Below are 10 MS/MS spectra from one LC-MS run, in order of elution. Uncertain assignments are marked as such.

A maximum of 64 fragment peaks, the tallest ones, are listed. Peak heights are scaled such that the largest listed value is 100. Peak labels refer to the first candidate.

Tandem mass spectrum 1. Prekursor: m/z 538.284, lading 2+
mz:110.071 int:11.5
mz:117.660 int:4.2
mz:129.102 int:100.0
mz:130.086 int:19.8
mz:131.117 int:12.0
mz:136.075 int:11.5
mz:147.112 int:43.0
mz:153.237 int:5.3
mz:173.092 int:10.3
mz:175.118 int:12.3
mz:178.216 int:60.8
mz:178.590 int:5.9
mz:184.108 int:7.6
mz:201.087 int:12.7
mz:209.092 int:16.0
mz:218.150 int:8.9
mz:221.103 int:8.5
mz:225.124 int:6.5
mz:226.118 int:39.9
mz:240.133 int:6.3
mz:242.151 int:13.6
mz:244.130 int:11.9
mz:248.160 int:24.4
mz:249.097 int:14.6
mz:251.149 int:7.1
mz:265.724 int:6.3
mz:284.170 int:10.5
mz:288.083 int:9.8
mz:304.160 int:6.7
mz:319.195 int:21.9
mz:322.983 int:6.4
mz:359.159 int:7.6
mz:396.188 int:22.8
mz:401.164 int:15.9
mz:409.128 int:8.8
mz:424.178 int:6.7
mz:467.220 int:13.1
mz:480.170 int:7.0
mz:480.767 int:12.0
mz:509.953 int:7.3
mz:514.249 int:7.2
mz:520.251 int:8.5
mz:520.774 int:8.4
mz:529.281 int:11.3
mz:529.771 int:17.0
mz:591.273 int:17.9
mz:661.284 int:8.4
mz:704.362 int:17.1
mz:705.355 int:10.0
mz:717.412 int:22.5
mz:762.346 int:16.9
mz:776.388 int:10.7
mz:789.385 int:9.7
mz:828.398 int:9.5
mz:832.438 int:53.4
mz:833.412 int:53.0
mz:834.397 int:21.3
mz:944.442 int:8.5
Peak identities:
ion	m/z
y1	147.112
y2	248.160
y3	319.195
y7	717.412
y8	832.438
y9^2	480.767
b2	244.130
b3	359.159
b8	828.398
y1-H2O	129.102
y1-NH3	130.086
b2-H2O	226.118
precursor-H2O^2	529.281
precursor-NH3^2	529.771
int DGD	288.083
int DGDL	401.164
Peptide call: DKDGDLIATK (very high)
Modifications: none
Monoisotopic mass: 1074.5557 Da
Matched intensity: 44%
Cleavages seen: 6 of 9
Protein: Calumenin (CALU, O43852)
Measured neutral mass: 1074.553 Da
Specificity: one end was not made by the enzyme

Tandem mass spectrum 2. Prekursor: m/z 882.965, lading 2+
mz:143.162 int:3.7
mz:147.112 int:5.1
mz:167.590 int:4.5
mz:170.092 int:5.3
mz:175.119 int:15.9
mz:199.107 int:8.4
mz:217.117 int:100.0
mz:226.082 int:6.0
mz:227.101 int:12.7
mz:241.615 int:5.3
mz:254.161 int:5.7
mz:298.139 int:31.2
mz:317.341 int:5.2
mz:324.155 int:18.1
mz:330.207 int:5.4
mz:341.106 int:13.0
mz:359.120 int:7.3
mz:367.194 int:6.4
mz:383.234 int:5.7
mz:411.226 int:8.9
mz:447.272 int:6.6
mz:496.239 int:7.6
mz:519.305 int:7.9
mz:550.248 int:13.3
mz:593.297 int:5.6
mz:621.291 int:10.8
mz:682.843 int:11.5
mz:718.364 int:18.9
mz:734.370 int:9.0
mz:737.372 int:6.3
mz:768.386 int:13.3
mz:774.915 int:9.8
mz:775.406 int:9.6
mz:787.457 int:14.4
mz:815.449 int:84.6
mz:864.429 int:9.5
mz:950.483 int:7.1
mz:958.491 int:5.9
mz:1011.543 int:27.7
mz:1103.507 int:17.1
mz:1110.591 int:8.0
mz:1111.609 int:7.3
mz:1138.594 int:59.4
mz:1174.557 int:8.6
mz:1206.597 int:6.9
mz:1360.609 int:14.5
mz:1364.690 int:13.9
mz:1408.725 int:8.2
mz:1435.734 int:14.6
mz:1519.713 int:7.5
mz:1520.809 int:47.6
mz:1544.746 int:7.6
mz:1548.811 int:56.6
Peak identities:
ion	m/z
y2	217.117
y3	330.207
y9	950.483
b2	254.161
b5	519.305
b8	815.449
b11	1138.594
b13	1364.690
b13^2	682.843
b14	1435.734
b14^2	718.364
b15	1548.811
b15^2	774.915
y2-H2O	199.107
y4-H2O	383.234
a8	787.457
a15	1520.809
int PE	227.101
int PEA	298.139
int PPE	324.155
int PPEPE	550.248
Peptide call: RPPPAPAQPPEPEALPT (high)
Modifications: none
Monoisotopic mass: 1763.9206 Da
Matched intensity: 66%
Cleavages seen: 7 of 16
Protein: Galactosylgalactosylxylosylprotein 3-beta-glucuronosyltransferase 3 (B3GAT3, O94766)
Measured neutral mass: 1763.915 Da
Specificity: one end was not made by the enzyme

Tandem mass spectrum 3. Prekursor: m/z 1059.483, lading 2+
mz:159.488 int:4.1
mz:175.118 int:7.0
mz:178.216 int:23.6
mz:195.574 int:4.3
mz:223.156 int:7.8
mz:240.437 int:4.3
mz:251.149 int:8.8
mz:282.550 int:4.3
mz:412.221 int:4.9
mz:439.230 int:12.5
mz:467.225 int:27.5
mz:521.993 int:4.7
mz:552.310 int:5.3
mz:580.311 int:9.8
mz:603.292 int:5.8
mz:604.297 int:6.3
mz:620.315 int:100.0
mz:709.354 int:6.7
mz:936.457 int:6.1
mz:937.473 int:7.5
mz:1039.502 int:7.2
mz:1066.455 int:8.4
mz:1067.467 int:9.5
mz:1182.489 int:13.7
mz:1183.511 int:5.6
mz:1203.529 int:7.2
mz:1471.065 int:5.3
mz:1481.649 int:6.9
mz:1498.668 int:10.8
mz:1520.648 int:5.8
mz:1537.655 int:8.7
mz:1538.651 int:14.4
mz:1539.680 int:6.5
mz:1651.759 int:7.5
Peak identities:
ion	m/z
y1	175.118
y3	467.225
y4	580.311
y5	709.354
b13	1538.651
b14	1651.759
y7-NH3	936.457
y11-H2O	1481.649
b13-H2O	1520.648
Peptide call: LAHED[Dehydrated]AEC[Carbamidomethyl]EKLMELYER (very low); LAHE[Dehydrated]DAEC[Carbamidomethyl]EKLMELYER (very low); LAHEDAE[Dehydrated]C[Carbamidomethyl]EKLMELYER (very low); LAHEDAEC[Carbamidomethyl]E[Dehydrated]KLMELYER (very low)
These differ only in where the modification sits.
Measured neutral mass: 2116.951 Da

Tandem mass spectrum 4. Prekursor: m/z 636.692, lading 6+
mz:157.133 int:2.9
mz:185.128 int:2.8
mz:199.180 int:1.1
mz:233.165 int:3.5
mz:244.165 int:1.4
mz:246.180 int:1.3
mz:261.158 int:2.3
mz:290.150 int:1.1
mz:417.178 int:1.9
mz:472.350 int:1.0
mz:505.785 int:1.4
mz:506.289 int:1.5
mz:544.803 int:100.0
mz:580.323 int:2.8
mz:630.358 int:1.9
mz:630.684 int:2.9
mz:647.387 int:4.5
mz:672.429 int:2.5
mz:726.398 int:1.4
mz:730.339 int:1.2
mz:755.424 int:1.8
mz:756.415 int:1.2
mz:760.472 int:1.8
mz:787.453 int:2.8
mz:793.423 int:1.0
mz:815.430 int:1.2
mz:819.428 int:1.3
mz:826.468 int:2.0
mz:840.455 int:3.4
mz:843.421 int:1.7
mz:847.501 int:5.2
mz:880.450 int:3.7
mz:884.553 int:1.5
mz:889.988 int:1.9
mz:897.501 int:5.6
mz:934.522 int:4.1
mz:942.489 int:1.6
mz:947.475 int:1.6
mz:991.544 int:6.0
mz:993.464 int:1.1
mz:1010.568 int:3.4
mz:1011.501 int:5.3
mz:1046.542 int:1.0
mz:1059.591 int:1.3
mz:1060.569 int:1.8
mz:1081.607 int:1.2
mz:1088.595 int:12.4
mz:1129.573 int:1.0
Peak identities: no assignments
Peptide call: no confident match
Measured neutral mass: 3814.108 Da

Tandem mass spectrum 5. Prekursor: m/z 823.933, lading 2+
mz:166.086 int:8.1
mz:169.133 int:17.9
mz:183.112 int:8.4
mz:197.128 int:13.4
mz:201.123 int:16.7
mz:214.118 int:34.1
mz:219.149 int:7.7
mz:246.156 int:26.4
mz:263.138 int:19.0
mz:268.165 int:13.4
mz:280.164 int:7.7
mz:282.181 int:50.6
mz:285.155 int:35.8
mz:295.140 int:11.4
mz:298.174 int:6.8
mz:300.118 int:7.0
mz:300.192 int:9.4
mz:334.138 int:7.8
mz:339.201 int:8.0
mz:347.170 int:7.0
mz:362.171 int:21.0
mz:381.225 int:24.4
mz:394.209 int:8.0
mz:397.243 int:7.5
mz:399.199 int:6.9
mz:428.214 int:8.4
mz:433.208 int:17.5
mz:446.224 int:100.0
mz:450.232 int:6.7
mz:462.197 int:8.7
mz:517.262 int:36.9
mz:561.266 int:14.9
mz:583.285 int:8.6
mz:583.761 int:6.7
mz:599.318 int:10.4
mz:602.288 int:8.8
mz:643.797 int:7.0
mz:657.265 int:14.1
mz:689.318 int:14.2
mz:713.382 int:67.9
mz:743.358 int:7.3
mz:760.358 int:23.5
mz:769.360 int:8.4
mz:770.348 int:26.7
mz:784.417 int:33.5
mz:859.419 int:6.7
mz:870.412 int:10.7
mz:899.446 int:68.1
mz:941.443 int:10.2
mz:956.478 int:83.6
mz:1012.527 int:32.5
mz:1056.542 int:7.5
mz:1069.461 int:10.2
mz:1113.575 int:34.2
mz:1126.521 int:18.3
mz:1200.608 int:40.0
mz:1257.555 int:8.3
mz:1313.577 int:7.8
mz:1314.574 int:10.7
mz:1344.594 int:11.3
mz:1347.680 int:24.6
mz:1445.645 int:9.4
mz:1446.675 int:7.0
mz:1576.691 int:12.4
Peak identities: no assignments
Peptide call: no confident match
Measured neutral mass: 1645.851 Da

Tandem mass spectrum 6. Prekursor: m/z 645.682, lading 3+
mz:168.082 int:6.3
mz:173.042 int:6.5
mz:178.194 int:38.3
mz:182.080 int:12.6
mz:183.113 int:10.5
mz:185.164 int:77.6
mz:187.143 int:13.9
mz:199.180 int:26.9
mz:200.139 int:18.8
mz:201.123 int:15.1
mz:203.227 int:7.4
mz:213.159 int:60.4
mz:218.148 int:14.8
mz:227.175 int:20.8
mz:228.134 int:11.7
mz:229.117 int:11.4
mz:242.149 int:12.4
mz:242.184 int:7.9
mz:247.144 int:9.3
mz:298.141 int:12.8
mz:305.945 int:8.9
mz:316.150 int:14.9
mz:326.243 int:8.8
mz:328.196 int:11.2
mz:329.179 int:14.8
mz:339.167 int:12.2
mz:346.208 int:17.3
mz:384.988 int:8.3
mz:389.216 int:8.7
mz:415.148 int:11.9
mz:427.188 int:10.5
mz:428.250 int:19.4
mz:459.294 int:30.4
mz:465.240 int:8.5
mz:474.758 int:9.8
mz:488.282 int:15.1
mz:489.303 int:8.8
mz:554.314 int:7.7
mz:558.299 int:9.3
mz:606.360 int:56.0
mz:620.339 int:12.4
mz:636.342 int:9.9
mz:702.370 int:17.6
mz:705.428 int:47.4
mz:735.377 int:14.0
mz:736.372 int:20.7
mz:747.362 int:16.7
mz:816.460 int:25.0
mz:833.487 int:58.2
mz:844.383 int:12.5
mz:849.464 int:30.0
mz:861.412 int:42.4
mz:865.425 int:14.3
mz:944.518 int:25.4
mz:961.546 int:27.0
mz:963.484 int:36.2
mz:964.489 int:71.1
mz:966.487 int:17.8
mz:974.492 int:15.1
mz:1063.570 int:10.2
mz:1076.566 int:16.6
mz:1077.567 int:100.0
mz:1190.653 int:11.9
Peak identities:
ion	m/z
y2	218.148
y3	346.208
y4	459.294
y5	606.360
y6	705.428
y7	833.487
y8	961.546
b2	242.184
b6	747.362
b7	861.412
b8	974.492
y2-H2O	200.139
y2-NH3	201.123
y3-H2O	328.196
y3-NH3	329.179
y7-NH3	816.460
y8-NH3	944.518
b7-NH3	844.383
int FLQ	389.216
int QVFL	488.282
Peptide call: IKN[Deamidated]DFQNLQQVFLQAK (moderate); IKNDFQ[Deamidated]NLQQVFLQAK (very low); IKNDFQN[Deamidated]LQQVFLQAK (very low)
These differ only in where the modification sits.
Protein: Collectin-12 (COLEC12, Q5KU26)
Measured neutral mass: 1934.024 Da

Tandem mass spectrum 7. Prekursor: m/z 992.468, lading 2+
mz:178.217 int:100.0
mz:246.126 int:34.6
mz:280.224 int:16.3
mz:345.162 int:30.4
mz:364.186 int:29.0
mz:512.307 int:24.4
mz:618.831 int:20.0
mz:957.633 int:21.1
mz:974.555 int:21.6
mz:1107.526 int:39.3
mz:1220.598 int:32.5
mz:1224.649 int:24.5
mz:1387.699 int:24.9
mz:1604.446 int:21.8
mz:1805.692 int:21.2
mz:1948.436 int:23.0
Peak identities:
ion	m/z
y10	1107.526
y11	1220.598
b3	345.162
a2	246.126
Peptide call: C[Carbamidomethyl]LANAAYLGGQEMMEVVK (low)
Measured neutral mass: 1982.921 Da

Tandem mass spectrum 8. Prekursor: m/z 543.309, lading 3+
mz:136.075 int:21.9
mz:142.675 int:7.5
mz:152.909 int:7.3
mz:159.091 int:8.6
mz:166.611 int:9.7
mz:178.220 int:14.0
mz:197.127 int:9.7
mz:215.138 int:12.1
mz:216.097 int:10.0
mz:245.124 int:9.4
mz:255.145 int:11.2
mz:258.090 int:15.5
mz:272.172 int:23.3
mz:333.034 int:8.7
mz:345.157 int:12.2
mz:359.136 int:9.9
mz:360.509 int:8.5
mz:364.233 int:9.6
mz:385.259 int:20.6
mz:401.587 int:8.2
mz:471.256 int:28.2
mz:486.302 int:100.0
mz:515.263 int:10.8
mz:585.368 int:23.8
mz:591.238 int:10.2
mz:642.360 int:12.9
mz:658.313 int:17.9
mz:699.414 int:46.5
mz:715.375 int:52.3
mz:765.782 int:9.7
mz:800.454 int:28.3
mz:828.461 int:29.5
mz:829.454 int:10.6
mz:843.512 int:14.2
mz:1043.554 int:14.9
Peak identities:
ion	m/z
y2	272.172
y3	385.259
y4	486.302
y5	585.368
y6	699.414
y7	800.454
b4	471.256
b6	715.375
b7	828.461
b9	1043.554
y2-NH3	255.145
int LT-H2O	197.127
int LT	215.138
int TN	216.097
Peptide call: KN[Deamidated]NLPFLTNVTLPR (low); KNN[Deamidated]LPFLTNVTLPR (low)
These differ only in where the modification sits.
Protein: Acyl-CoA:lysophosphatidylglycerol acyltransferase 1 (LPGAT1, Q92604)
Measured neutral mass: 1626.905 Da

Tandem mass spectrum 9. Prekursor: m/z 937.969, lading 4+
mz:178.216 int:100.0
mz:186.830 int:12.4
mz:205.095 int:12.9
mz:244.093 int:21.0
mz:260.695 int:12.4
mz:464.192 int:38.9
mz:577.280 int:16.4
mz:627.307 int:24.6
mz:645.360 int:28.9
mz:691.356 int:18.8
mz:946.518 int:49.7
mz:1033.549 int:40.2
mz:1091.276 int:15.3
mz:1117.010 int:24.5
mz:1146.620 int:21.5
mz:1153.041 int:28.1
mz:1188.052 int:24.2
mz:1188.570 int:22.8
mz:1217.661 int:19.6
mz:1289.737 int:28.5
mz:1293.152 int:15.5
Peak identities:
ion	m/z
y10	946.518
y11	1033.549
y12	1146.620
y13	1217.661
b2	205.095
b22^2	1153.041
b23^2	1188.570
Peptide call: FGSADN[Deamidated]IAHLKDPLEDGPPEEAARALSGSATLVSSPK (low)
Measured neutral mass: 3747.847 Da

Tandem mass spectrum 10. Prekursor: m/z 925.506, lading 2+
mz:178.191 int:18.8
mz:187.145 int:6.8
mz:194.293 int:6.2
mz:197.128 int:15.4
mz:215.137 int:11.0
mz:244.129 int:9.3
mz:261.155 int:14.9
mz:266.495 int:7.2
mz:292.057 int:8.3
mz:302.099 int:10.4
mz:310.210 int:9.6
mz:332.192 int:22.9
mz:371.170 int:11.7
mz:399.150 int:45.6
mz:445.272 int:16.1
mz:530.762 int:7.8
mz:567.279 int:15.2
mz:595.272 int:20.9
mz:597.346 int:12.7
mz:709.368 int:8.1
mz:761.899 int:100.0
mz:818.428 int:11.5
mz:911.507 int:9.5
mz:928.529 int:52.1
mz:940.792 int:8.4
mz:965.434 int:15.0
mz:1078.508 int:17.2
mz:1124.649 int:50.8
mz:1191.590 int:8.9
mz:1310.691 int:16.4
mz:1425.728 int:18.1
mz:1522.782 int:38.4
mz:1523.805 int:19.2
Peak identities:
ion	m/z
y2	261.155
y3	332.192
y4	445.272
y8	928.529
y10	1124.649
y12	1310.691
y13	1425.728
y14	1522.782
y14^2	761.899
y15^2	818.428
b2	215.137
y2-NH3	244.129
y8-NH3	911.507
b2-H2O	197.128
b3-H2O	310.210
a2	187.145
int N[Deamidated]GE	302.099
int PC[Carbamidomethyl]L	371.170
int PN[Deamidated]GE	399.150
int PN[Deamidated]GEPV	595.272
Peptide call: LTLPN[Deamidated]GEPVPC[Carbamidomethyl]LLLANK (very high)
Modifications: deamidation on N5 and carbamidomethylation on C11
Monoisotopic mass: 1849.0019 Da
Matched intensity: 76%
Cleavages seen: 9 of 16
Protein: Ras-related protein Rab-7L1 (RAB29, O14966)
Measured neutral mass: 1848.997 Da

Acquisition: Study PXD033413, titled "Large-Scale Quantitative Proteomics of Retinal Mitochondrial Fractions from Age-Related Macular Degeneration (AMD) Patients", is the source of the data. Origin (species): Homo sapiens. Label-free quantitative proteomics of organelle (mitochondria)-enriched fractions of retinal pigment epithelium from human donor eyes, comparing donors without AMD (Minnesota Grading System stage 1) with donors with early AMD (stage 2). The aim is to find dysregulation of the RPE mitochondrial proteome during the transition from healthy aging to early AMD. Experimental condition: material: retinal pigment epithelium, organelle-enriched fraction; clinical group: no AMD (Minnesota Grading System stage 1). Protein cleavage by trypsin. Spectra from Orbitrap Fusion Lumos.